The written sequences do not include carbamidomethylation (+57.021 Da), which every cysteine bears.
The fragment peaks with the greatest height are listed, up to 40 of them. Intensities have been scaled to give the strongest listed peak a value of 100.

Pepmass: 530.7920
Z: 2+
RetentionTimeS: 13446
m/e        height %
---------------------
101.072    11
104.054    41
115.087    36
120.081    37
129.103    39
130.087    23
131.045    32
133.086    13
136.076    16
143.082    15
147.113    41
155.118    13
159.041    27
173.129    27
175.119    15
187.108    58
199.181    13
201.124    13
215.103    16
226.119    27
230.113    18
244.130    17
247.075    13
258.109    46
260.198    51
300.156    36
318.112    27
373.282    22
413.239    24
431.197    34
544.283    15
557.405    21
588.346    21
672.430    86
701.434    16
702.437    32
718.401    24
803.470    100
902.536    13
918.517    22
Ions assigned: 147.113 y(1) +K, 260.198 y(2) +L, 373.282 y(3) +I, 557.405 y(5) +AL, 672.430 y(6) +D, 803.470 y(7) +M, 902.536 y(8) +V, 159.041 b(1) +(+43.01)-D, 258.109 b(2) +V, 129.103 y(1)-H2O, 130.087 y(1)-NH3, 131.045 a(1), 230.113 a(2), 247.075 internal MD, 300.156 internal DAL, 318.112 internal MDA, 413.239 internal DALI, 431.197 internal MDAL, 104.054 immonium M
First choice: (+43.01)-DVMDALILK
Probability: 99%
Theoretical neutral mass: 1059.5634 Da | Precursor mass error: +5.7 ppm | Explained intensity: 60% | Bond coverage: 7 of 8 | Protein match: Leucine-rich repeat-containing protein 47 (LRRC47, Q8N1G4) | Residues: 494-502 | Taxon: Homo sapiens | Residues the ladder does not order: A5-L6

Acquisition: The sample was sourced from Homo sapiens. Proteolysis: trypsin. Fragmentation mode: HCD.